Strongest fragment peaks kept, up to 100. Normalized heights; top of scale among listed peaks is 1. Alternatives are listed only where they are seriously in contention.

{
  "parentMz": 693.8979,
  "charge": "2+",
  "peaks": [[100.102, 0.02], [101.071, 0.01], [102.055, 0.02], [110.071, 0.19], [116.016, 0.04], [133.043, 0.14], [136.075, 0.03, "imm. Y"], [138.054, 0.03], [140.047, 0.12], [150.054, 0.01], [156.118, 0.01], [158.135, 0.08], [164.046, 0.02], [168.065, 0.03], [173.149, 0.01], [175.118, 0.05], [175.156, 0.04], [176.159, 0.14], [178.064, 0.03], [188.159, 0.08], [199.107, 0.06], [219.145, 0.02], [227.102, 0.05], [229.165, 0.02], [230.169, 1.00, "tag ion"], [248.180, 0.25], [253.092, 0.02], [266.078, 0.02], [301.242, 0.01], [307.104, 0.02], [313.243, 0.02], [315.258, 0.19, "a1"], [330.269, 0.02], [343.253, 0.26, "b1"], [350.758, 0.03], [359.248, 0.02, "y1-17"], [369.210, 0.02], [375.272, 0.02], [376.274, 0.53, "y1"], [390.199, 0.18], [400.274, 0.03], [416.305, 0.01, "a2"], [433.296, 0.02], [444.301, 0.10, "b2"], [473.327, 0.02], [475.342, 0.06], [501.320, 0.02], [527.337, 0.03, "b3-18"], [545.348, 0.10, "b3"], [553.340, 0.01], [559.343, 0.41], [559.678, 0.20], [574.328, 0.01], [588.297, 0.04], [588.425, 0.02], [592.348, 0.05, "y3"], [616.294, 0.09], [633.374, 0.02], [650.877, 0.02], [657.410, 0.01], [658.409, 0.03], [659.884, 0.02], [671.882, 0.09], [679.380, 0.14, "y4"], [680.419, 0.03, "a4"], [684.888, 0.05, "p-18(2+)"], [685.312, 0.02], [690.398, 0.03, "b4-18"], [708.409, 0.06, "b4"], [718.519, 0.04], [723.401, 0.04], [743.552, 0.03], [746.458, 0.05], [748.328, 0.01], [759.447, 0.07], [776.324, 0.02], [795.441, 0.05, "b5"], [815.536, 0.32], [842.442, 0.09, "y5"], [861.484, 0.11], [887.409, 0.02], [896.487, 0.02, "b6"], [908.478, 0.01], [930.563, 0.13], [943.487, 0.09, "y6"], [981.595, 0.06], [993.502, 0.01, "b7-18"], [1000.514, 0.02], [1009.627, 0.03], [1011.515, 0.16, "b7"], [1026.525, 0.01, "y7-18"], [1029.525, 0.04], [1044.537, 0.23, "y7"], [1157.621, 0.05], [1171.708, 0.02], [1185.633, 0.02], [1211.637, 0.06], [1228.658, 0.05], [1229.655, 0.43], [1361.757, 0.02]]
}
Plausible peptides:
  (tmt)-ITTYSTDK(tmt) (almost certain)
PTMs: a TMT 6/10/11-plex tag on the N-terminus and a TMT 6/10/11-plex tag on K8; Formula: C56[13C]8H105N11[15N]2O20; Monoisotopic mass: 1385.7808 Da; Mass error: +0.3 ppm; Explained intensity: 42%; Residues whose order the peaks leave open: none

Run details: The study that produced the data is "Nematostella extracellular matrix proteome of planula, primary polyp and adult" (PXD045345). Organism of origin: Nematostella vectensis. Digestion enzyme: trypsin. The instrument was Q Exactive.